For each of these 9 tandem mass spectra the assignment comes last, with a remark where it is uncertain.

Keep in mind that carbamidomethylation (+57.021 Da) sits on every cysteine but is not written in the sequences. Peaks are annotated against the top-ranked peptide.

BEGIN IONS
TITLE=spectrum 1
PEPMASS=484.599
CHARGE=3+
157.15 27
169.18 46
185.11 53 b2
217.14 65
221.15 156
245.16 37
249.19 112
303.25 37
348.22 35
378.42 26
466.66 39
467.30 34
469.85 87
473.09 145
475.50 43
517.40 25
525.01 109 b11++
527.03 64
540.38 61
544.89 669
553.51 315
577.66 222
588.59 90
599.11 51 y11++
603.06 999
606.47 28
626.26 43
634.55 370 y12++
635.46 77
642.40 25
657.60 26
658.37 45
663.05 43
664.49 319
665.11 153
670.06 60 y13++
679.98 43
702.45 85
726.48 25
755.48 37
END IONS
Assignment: LAAGLMPAPEPEKK
Confidence: 60%
Measured neutral mass: 1450.775 Da

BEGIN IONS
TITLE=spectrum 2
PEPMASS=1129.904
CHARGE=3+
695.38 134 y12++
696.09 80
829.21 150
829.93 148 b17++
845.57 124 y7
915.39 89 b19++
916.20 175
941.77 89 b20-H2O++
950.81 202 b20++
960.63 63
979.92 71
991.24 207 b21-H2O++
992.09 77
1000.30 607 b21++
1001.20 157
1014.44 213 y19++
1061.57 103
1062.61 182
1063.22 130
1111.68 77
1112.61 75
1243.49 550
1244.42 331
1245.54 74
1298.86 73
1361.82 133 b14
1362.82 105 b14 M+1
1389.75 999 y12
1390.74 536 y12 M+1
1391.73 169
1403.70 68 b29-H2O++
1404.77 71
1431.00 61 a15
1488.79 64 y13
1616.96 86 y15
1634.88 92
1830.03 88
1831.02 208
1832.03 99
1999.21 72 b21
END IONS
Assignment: SLHALGLTPASALEPEALGAVPEGCTPSPFELR
Confidence: 90%
Mods: only the fixed ones; Matched intensity: 56%; Bond coverage: 7 of 32; Protein match: RRM domain-containing protein (CHLRE_07g338900v5, A0A2K3DKE3); Measured neutral mass: 3386.690 Da; Residues the ladder does not order: S1-E14, P15-A17, P22-T26, P27-R33

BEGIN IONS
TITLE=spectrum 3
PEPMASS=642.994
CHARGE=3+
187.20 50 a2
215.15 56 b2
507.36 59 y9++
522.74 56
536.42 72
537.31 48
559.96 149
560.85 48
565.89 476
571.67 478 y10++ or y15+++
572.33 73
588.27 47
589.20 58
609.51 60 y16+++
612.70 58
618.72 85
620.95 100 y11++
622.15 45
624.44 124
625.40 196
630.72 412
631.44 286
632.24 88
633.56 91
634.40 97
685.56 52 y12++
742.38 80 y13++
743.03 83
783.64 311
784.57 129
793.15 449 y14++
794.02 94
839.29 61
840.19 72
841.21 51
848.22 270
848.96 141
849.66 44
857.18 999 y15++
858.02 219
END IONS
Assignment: TLQTNEVQQALNHAGFR
Confidence: 90%
Mods: none; Matched intensity: 37%; Bond coverage: 7 of 16; Protein match: EF-hand domain-containing protein (CHLRE_03g200050v5, A8IXR0); Measured neutral mass: 1925.960 Da; Residues the ladder does not order: V7-Q8, Q9-R17

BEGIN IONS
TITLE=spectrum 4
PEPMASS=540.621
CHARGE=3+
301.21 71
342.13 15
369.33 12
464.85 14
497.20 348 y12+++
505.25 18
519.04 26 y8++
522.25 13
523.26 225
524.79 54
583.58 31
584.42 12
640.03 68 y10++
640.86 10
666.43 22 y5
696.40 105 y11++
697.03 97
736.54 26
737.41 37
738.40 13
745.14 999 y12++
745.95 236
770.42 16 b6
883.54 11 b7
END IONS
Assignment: MPLLEWLANNYKK
Confidence: 99%
Mods: none; Matched intensity: 64%; Bond coverage: 7 of 12; Protein match: Eukaryotic release factor 1 (CHLRE_13g587050v5, Q8VZZ5); Measured neutral mass: 1618.841 Da; Residues the ladder does not order: L4-E5, N9-K13

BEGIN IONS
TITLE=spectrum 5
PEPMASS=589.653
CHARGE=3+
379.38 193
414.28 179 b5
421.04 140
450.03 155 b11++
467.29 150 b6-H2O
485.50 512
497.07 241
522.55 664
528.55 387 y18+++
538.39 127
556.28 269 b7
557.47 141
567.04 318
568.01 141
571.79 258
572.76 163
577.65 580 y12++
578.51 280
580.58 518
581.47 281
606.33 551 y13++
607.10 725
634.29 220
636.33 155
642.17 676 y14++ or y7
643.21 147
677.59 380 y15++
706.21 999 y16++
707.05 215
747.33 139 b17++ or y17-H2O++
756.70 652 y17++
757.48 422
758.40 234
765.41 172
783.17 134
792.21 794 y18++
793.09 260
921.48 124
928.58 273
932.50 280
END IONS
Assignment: LAATGAAGPMGQVKPAAAGK
Confidence: 90%
Mods: none; Matched intensity: 45%; Bond coverage: 7 of 19; Measured neutral mass: 1765.937 Da; Residues the ladder does not order: L1-A2, P9-G11, Q12-K20

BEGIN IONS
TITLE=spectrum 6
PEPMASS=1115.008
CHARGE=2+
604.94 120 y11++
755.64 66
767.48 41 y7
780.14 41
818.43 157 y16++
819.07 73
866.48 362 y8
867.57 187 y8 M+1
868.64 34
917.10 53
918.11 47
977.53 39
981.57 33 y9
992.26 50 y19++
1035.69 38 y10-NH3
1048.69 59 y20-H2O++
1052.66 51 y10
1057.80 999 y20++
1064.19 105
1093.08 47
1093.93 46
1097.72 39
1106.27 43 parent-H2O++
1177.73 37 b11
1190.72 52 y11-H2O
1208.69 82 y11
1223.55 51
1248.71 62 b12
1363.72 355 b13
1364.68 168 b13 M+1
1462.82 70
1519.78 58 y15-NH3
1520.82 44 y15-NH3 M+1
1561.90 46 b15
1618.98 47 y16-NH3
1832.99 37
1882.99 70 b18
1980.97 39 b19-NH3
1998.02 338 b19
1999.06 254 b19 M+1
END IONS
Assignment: DMFAEVGGVDRADVVTGYDGR
Confidence: 99%
Mods: none; Matched intensity: 83%; Bond coverage: 11 of 20; Protein match: Gbp1p (GBP1, Q39568); Measured neutral mass: 2228.001 Da; Residues the ladder does not order: F3-E5, V6-D10, T16-Y18, G20-R21

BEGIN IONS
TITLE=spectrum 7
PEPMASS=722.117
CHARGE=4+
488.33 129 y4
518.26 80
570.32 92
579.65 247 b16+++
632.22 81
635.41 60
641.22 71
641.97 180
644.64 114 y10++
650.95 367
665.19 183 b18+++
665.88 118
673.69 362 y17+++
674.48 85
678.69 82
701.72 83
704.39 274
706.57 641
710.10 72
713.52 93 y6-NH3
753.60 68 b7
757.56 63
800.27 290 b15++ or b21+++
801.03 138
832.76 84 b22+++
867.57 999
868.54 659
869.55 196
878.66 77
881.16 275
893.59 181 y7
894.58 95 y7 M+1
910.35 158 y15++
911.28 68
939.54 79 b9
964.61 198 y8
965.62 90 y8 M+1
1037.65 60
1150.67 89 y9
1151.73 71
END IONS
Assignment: RPAAEVEDAKTM[Oxidation]IAVHWAYLEPMLK
Confidence: 90%
Mods: oxidation on M12; Matched intensity: 33%; Bond coverage: 10 of 24; Protein match: Fe-assimilating protein 1 (h43, Q9LD42); Measured neutral mass: 2884.439 Da; Residues the ladder does not order: R1-E7, T11-V15, Y19-E21, M23-K25

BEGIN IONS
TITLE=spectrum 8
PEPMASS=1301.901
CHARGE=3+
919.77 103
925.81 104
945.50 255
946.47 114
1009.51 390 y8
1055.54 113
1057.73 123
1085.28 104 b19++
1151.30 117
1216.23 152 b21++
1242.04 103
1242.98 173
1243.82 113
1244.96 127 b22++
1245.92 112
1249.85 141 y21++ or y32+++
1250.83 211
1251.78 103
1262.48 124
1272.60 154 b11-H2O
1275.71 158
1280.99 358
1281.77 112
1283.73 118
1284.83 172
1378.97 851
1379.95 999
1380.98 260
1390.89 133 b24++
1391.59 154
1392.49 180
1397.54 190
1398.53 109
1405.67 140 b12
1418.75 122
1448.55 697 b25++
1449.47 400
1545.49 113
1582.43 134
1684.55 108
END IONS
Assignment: RGEYIPPSYNLDWAANLAHMMGYEDPGCLEM[Oxidation]MR
Confidence: 30%
Next best: RGEYIPPSYNLDWAANLAHMMGYEDPGCLEMM[Oxidation]R [30%]
Measured neutral mass: 3902.681 Da

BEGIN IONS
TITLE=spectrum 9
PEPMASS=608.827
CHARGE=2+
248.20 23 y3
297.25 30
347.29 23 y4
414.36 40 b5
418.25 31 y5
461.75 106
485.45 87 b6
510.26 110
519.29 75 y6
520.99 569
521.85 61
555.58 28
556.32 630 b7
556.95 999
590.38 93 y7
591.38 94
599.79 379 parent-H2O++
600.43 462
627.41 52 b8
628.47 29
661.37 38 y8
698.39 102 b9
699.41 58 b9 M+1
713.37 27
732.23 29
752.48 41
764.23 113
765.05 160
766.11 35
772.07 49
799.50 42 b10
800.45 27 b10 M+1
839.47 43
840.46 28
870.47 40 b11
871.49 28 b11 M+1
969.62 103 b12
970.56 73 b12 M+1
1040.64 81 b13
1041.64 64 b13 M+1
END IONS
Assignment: IVGGSAAAATAVAAS
Confidence: 99%
Mods: none; Matched intensity: 41%; Bond coverage: 9 of 14; Protein match: Ribosomal protein L1 (CHLRE_07g314100v5, A8I645); Measured neutral mass: 1215.639 Da; Residues the ladder does not order: I1-S5, A14-S15

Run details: The sample is from Chlamydomonas reinhardtii. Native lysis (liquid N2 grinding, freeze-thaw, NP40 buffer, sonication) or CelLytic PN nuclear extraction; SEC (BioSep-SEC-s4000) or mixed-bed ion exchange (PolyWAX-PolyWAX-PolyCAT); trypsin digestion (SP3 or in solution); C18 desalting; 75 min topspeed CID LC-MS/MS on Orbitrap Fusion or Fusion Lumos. The proteins had been digested by trypsin. Expect fragment mass errors of up to 0.5 m/z.